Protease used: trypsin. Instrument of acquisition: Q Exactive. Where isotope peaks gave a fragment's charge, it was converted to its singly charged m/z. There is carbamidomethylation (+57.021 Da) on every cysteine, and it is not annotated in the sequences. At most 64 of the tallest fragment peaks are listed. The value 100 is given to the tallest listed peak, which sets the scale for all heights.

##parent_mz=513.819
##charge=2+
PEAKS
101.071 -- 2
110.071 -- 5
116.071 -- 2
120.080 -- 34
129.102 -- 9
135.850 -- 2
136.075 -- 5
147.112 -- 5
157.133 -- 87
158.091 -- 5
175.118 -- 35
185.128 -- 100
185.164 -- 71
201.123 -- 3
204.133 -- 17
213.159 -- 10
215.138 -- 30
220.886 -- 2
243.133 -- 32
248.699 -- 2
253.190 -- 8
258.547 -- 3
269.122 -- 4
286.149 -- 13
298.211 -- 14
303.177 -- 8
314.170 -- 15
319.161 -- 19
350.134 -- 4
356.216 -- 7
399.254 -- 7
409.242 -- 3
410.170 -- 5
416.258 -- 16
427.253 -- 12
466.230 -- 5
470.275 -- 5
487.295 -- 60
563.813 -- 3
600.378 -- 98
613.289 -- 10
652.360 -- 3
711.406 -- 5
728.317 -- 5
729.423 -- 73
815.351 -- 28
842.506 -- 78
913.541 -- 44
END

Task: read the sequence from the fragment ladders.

The 2+ precursor ion, m/z 513.819, has neutral mass 1025.623 Da.

Starting from water plus a proton (19.018), the y series reads from the C-terminus:
y1 175.118: +156.100 = R
y2 303.177: +128.059 = Q
y3 416.258: +113.081 = L/I
y4 487.295: +71.037 = A
y5 600.378: +113.083 = L/I
y6 729.423: +129.045 = E
y7 842.506: +113.083 = L/I
y8 913.541: +71.035 = A
Mass difference, last y ion to MH+: 113.09 = L/I

b ladder (N-terminus first), start = proton (1.007):
b2 185.128: +184.121 = a mass that would fit A + L/I
b3 298.211: +113.083 = L/I
b4 427.253: +129.042 = E

The matching peptide is IALEIALQR; 1025.623 Da is its calculated mass. The ladders do not distinguish L from I.

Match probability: 0.99
Peak annotations:
immonium Q: 101.071
a2: 157.133
y1-NH3: 158.091
y1: 175.118
b2: 185.128
LE-CO internal: 215.138
LE internal: 243.133
y2-NH3: 286.149
b3: 298.211
y2: 303.177
ALE internal: 314.170
LEI internal: 356.216
b4-H2O: 409.242
y3: 416.258
b4: 427.253
y4-NH3: 470.275
y4: 487.295
y5: 600.378
y6-H2O: 711.406
y6: 729.423
y7: 842.506
y8: 913.541